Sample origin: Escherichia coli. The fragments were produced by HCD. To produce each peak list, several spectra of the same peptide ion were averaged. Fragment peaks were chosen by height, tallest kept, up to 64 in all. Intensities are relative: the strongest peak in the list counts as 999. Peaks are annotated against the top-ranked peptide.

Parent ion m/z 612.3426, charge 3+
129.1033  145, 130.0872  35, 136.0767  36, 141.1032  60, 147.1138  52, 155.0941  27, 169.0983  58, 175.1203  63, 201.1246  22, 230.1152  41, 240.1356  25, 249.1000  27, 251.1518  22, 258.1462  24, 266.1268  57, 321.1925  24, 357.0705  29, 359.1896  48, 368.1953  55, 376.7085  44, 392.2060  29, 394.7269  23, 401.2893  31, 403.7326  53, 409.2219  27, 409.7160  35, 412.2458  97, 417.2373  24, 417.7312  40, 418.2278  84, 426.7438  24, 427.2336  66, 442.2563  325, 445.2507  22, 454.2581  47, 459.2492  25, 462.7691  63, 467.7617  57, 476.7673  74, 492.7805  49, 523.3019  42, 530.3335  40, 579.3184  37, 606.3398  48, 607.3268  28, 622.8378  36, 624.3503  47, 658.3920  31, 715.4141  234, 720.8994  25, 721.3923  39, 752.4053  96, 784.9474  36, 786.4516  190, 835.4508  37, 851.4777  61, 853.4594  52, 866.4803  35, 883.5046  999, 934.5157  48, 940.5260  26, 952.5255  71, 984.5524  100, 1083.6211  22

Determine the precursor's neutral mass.
1834.006 Da, calculated as (m/z − 1.00728) × 3.

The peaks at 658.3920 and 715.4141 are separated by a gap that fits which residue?
The residue mass of glycine (G) is 57.0215, which matches the gap of 57.0221.

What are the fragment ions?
{"141.1032": "internal-PA-CO", "169.0983": "internal-PA", "175.1203": "y1", "201.1246": "internal-VT", "230.1152": "internal-TQ", "251.1518": "internal-HL", "368.1953": "b7-NH3++", "376.7085": "b7++", "392.2060": "b4-H2O", "401.2893": "y3", "417.2373": "b8-H2O++", "417.7312": "b8-NH3++", "442.2563": "y8++", "467.7617": "b9-H2O++", "476.7673": "b9++", "492.7805": "y9++", "523.3019": "b5", "530.3335": "y4", "606.3398": "y11++", "607.3268": "b6-NH3", "624.3503": "b6", "658.3920": "y5", "715.4141": "y6", "752.4053": "b7", "786.4516": "y7", "851.4777": "b8", "866.4803": "y8-NH3", "883.5046": "y8", "934.5157": "b9-H2O", "952.5255": "b9", "984.5524": "y9", "1083.6211": "y10"}

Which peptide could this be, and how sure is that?
SGKHLTQVTPAGQEIIR
Confidence: 0.99

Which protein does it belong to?
HTH-type transcriptional regulator CysB (cysB, P0A9F3), residues 52 to 68.